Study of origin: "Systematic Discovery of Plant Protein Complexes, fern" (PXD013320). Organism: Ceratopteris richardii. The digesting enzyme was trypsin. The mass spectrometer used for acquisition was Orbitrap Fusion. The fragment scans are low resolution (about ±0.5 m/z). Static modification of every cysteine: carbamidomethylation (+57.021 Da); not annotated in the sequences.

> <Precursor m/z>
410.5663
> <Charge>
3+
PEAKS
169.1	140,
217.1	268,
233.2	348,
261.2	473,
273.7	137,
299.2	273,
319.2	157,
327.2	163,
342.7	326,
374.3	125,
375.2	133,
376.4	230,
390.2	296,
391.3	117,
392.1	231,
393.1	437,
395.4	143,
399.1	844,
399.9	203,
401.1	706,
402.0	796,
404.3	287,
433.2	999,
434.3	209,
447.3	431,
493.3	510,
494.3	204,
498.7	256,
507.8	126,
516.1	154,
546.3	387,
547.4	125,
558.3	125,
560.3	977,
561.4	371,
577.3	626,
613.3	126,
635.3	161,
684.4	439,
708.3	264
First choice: LRVEDAINATK (prob. 0.50) / LRVEDALNATK (prob. 0.50)
These differ only by I and L, which have the same mass.
Peaks accounted for for the first candidate:
y_4²⁺ 217.1
y_5²⁺ 273.7
y_3 319.2
b_6²⁺ 342.7
b_7²⁺ 399.1
y_4 433.2
y_4 M+1 434.3
y_5 546.3
y_5 M+1 547.4
b_5 613.3
b_6 684.4